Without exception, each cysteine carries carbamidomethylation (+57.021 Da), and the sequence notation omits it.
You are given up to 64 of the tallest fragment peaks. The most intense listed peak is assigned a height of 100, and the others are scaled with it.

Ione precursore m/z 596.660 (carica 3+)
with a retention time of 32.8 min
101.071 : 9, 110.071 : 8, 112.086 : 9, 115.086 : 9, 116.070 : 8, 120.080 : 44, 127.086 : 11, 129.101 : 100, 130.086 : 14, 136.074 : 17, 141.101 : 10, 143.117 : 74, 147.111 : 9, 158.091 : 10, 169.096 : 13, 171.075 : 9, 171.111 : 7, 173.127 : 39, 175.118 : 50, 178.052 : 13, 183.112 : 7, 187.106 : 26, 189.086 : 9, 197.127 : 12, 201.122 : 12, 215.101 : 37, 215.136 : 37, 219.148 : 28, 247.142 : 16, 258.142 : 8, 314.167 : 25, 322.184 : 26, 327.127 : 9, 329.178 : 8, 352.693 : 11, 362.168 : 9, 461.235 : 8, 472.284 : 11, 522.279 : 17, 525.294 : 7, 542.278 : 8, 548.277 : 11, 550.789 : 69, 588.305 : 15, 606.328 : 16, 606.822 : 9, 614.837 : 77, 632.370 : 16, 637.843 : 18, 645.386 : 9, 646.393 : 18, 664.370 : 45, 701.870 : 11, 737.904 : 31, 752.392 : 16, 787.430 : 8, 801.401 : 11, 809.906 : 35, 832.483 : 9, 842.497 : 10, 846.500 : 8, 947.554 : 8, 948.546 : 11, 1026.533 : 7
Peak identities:
175.118	y1 +R
550.789	y11++
614.837	y12++ +K
664.370	y13++ +V
737.904	y14++ +F
525.294	y15+++ +V
215.101	b2 +VD
314.167	b3 +V
461.235	b4 +F
522.279	b11++
158.091	y1-NH3
542.278	y11-NH3++
606.328	y12-NH3++
187.106	a2
362.168	internal DVF
112.086	immonium R-NH3
120.080	immonium F
Proposed peptide: VDVFVKGPGSGRETAIR (90%)
Modified residues: none; Elemental formula: C78H130N24O24; Monoisotopic mass: 1786.9690 Da; Matched intensity: 39%; Bond coverage: 7 of 16; Protein's organism: Streptomyces coelicolor; Order not shown by the fragments: V1-D2, G7-G11, R12-I16

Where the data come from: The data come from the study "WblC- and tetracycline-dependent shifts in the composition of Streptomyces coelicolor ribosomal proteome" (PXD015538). Origin (species): Streptomyces coelicolor A3(2). YEME cultures treated with 0.25 µg/ml tetracycline for 2 h; 70S ribosomes purified by sucrose gradient, urea denatured, reduced, alkylated, trypsin digested, C18 cleaned; nanoLC C18 100 min gradient, Q Exactive HCD, label-free quantification in MaxQuant. The sample: strain: A3(2); material: 70S ribosome fraction; genotype: wblC deletion mutant; treatment: tetracycline; dose: 0.25 µg/ml; time: 2 h. Protease for the digest: trypsin. Instrument: Q Exactive, HCD.